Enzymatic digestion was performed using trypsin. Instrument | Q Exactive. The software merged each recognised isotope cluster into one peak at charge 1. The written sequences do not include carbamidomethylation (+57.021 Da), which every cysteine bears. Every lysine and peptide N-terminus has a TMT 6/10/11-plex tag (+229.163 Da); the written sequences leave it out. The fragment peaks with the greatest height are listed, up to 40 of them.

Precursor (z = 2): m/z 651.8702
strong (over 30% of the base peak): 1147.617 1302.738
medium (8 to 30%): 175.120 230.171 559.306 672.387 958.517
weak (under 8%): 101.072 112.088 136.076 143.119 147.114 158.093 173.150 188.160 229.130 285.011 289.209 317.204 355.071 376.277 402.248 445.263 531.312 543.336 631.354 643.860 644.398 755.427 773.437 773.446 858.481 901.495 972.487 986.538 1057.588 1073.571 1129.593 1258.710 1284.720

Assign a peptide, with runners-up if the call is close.
SQNITQGVAR (confident, 99%)

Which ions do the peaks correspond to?
175.120: y1
402.248: y4
631.354: y6
858.481: y8
986.538: y9
317.204: b1
445.263: b2
559.306: b3
672.387: b4
773.437: b5
901.495: b6
958.517: b7
1057.588: b8
158.093: y1-NH3
229.130: y2-NH3
755.427: b5-H2O
289.209: a1
531.312: a3
644.398: a4
1302.738: parent
101.072: Q immonium
112.088: R-NH3 immonium
230.171: whole tag

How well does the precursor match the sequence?
Calculated m/z: 651.8700; error: +0.3 ppm.

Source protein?
Dihydroxy-acid dehydratase (ilvD, Q0K7F8), residues 7 to 16.